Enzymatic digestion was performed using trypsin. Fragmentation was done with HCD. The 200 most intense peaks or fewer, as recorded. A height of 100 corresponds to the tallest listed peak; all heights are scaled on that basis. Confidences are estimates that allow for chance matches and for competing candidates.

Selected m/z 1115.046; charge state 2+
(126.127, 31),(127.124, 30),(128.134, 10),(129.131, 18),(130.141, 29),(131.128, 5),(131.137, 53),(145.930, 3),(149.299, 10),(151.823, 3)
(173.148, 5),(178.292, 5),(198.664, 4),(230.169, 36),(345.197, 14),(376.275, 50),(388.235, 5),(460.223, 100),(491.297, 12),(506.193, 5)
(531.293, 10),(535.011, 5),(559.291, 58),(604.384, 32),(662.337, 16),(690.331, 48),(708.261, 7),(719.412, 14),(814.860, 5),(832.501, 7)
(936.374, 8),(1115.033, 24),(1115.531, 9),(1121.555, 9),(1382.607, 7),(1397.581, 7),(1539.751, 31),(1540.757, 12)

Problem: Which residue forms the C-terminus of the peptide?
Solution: The residue is lysine (K).

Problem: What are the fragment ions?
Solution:
y1	376.275
y2	491.297
y3	604.384
y4	719.412
y5	832.501
y11	1539.751
b1	345.197
b2	460.223
b3	559.291
b4	690.331
b10	1397.581
a3	531.293
a4	662.337
internal PGTYC[+57.0215]E	708.261
cleaved tag	230.169
reporter ion	126.127
reporter ion	127.124
reporter ion	128.134
reporter ion	129.131
reporter ion	130.141
reporter ion	131.137
y11 iso1	1540.757

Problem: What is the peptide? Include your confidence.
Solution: [+229.1629]-DDVMPGTYC[+57.0215]EIDLDK[+229.1629]
Reliability: almost certain
Runners-up: -